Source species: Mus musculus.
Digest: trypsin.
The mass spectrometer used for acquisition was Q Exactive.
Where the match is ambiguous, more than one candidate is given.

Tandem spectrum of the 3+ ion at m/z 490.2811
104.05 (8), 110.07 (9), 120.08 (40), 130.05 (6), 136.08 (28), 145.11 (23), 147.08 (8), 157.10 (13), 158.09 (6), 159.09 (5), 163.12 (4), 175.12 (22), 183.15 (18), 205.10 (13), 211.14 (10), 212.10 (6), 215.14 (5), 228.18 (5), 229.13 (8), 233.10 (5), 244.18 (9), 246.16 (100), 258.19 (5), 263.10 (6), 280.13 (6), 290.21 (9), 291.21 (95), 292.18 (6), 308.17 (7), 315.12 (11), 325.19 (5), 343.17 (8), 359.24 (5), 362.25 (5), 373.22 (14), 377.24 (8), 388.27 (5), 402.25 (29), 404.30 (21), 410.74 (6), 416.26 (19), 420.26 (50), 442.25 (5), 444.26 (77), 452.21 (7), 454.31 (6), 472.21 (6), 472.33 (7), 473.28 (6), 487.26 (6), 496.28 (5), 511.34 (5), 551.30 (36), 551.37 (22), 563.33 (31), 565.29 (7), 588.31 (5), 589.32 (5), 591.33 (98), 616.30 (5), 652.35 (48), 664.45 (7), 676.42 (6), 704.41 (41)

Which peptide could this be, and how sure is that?
1) [+144.1021]-VEAFLITMEK[+144.1021], 0.99

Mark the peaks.
| m/z | ion |
|---|---|
| 291.21 | y1 |
| 420.26 | y2 |
| 551.30 | y3 |
| 652.35 | y4 |
| 244.18 | b1 |
| 373.22 | b2 |
| 444.26 | b3 |
| 591.33 | b4 |
| 704.41 | b5 |
| 402.25 | y2-H2O |
| 416.26 | a3 |
| 563.33 | a4 |
| 676.42 | a5 |
| 205.10 | internal TM-CO |
| 215.14 | internal IT |
| 233.10 | internal TM |
| 104.05 | imm. M |
| 120.08 | imm. F |
| 145.11 | cleaved tag |

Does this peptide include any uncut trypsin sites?
No site was missed.

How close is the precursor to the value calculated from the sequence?
Theoretical m/z 490.2823; mass error -2.4 ppm.